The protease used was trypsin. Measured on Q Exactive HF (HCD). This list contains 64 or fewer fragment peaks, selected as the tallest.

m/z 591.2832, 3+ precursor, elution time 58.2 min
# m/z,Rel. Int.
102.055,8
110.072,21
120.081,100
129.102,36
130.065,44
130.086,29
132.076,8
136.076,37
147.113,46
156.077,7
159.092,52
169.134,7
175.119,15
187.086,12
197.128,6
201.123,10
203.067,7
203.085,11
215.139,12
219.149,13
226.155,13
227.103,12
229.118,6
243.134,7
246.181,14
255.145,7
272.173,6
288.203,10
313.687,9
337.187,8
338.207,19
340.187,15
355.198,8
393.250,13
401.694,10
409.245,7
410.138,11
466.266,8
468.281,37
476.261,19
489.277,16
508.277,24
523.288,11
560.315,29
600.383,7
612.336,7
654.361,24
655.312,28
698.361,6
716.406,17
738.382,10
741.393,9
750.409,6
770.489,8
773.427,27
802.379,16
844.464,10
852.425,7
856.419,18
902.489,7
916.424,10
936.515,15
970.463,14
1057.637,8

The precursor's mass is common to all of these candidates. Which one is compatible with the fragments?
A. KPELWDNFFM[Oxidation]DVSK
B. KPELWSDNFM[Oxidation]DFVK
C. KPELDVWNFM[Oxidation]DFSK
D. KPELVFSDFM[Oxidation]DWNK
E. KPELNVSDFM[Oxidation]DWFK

B = KPELWSDNFM[Oxidation]DFVK. The matched b and y ions number 5 for A, 16 for B, 4 for C, 4 for D and 4 for E.

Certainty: near certain, 99%
Assignments: 102.055 imm E; 120.081 imm F; 129.102 y1-18; 130.086 y1-17; 147.113 y1; 159.092 imm W; 197.128 y3^2+; 203.067 int. SD; 215.139 int. EL-28; 226.155 b2; 227.103 int. PE; 243.134 int. EL; 246.181 y2; 337.187 b3-18; 340.187 int. PEL; 355.198 b3; 393.250 y3; 401.694 y6^2+; 410.138 int. FM[Oxidation]D; 468.281 b4; 508.277 y4; 654.361 b5; 655.312 y5; 738.382 y6-64; 741.393 b6; 802.379 y6; 852.425 y7-64; 856.419 b7; 916.424 y7; 970.463 b8